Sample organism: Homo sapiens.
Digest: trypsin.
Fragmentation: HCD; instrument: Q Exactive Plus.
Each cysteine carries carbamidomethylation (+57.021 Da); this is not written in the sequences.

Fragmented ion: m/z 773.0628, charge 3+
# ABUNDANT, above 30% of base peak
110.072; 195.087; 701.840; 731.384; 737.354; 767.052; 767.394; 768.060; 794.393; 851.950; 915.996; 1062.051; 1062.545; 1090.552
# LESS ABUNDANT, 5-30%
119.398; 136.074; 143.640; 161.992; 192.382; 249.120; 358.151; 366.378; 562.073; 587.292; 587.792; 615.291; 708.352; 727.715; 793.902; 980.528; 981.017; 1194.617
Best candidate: no confident match
Observed mass: 2316.167 Da